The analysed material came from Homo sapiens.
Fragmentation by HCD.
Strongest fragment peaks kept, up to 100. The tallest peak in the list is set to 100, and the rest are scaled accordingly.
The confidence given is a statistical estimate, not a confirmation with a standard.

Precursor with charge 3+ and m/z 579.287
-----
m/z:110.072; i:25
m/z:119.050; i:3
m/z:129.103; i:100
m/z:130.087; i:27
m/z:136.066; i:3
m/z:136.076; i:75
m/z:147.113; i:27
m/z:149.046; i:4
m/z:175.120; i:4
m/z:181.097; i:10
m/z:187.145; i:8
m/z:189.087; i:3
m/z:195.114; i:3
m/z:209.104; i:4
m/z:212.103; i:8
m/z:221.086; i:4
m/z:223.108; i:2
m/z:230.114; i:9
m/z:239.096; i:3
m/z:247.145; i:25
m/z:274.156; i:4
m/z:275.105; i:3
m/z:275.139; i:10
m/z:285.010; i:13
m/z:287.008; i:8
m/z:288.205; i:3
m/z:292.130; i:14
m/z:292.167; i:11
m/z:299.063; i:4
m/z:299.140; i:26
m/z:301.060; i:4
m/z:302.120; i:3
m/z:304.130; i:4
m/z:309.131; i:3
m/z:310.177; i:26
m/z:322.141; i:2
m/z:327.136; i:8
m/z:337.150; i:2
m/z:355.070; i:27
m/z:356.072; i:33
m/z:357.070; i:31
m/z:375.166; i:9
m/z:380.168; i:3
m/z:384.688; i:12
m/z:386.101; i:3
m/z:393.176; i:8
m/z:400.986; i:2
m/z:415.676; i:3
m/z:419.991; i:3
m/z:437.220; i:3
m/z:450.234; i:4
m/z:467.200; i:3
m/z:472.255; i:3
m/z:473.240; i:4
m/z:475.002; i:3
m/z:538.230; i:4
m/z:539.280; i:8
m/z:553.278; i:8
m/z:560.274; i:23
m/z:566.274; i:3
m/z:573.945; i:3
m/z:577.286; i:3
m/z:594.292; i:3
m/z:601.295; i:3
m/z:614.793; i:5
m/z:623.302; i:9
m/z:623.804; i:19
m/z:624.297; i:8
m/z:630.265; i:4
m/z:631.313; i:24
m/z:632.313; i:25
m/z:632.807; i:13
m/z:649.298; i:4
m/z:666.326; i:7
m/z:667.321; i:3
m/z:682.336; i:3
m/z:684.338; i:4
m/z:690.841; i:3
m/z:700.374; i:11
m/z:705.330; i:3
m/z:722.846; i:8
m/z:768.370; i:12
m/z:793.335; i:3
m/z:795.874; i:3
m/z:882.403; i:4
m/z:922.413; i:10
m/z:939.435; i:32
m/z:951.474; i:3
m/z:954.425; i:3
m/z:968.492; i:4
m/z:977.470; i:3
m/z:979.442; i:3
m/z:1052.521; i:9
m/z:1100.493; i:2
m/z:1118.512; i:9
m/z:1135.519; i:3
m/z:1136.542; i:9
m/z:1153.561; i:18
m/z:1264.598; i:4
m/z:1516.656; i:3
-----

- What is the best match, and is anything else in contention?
  KYYQTIGNHASYYK
Confidence: 99%
Could also be: none

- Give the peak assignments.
  110.07: immonium H
129.10: y1-H2O+
130.09: y1-NH3+
136.08: immonium Y
147.11: y1+
209.10: int(HA)
212.10: int(QT-H2O)
230.11: int(QT)
274.16: b2-H2O+
275.14: b2-NH3+
292.13: int(YQ)
292.17: b2+
299.14: int(YY-CO)
304.13: int(ASY-H2O)
309.13: int(GNH)
310.18: y2+
322.14: int(ASY)
327.14: int(YY)
375.17: int(YQT-H2O)
380.17: int(GNHA)
384.69: y6++
393.18: int(YQT)
437.22: b3-H2O+
473.24: y3+
553.28: b9++
560.27: y4+
577.29: y10++
623.30: b11-H2O++
623.80: b11-NH3++
631.31: y5+
632.31: b11++
632.81: y11-NH3++
666.33: b5-H2O+
684.34: b5+
705.33: b12-NH3++
722.85: y12++
768.37: y6+
795.87: y13-NH3++
882.40: y7+
922.41: y8-NH3+
939.44: y8+
968.49: b8+
1052.52: y9+
1136.54: y10-NH3+
1153.56: y10+
1264.60: y11-NH3+

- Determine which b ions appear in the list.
  b2, b5, b8, b9 and b11.

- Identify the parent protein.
  26S proteasome non-ATPase regulatory subunit 13 (PSMD13, Q9UNM6), residues 161 to 174.

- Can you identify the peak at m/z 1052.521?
  The signal at m/z 1052.521 corresponds to y9+, namely the last 9 residues (IGNHASYYK), charge 1+.

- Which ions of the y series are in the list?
  y1, y2, y3, y4, y5, y6, y7, y8, y9, y10 and y12.